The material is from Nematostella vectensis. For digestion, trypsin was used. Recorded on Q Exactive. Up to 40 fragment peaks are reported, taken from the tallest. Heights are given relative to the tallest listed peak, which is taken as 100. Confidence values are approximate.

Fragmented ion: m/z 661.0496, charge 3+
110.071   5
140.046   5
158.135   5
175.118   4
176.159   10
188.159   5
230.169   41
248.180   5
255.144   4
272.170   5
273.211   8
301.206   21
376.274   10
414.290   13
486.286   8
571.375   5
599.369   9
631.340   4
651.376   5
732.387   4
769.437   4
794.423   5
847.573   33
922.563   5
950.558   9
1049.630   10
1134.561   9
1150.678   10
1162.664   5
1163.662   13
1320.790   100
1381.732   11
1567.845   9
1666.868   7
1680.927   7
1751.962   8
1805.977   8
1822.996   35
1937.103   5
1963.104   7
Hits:
1. [+229.1629]-ALGC[+57.0215]TVTSDNK[+229.1629]K[+229.1629] 99%
Modifications: a TMT 6/10/11-plex tag on the N-terminus, carbamidomethylation on C4, a TMT 6/10/11-plex tag on K11 and a TMT 6/10/11-plex tag on K12; Elemental formula: C76[13C]12H152N19[15N]3O26S; Bond coverage: 8 of 11; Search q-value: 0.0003; Source protein: Pyrroline-5-carboxylate reductase (NEMVEDRAFT_v1g160797, A7RN43); Location: 49-60; Taxon: Nematostella vectensis; Precursor neutral mass: 1980.127 Da; Order taken from the database: G3-C4, S8-D9, N10-K11
Peak assignments: 230.169 (intact tag); 273.211 (a1+); 301.206 (b1+); 376.274 (y1+); 414.290 (b2+); 631.340 (b4+); 732.387 (b5+); 794.423 (b11-H2O++); 847.573 (y3+); 1049.630 (y5+); 1134.561 (b9+); 1150.678 (y6+); 1567.845 (y10+); 1680.927 (y11+)